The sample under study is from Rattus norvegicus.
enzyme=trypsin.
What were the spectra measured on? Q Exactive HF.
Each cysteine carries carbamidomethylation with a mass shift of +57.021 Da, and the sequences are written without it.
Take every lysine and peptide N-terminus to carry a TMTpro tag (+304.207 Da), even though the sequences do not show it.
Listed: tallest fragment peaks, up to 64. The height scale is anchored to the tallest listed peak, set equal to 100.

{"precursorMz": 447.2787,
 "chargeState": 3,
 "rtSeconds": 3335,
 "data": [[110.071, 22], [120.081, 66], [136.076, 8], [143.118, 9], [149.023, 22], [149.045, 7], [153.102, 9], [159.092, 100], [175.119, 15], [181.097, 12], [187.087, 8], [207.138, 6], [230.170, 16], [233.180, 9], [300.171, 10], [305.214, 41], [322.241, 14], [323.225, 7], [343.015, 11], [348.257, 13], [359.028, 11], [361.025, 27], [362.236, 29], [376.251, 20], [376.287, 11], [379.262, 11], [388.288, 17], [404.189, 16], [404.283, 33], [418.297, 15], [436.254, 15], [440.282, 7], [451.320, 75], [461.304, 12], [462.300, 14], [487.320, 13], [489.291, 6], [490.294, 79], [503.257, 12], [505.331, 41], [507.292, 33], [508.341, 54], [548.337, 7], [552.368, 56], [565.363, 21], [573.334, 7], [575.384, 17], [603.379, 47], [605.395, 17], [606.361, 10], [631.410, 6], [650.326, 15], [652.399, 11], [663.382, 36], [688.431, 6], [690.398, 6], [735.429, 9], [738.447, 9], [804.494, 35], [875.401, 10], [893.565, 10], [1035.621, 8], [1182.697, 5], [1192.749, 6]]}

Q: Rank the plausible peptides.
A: VTFT(-18.01)PGK
Confidence: very likely

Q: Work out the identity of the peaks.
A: 451.320 -> y1, 508.341 -> y2, 605.395 -> y3, 688.431 -> y4, 404.283 -> b1, 505.331 -> b2, 652.399 -> b3, 487.320 -> b2-H2O, 376.287 -> a1, 120.081 -> imm(F), 305.214 -> tag ion

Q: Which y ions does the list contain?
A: y1, y2, y3 and y4.

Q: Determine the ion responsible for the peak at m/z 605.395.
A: m/z 605.395 is y3: the last 3 residues (PGK), charge 1+.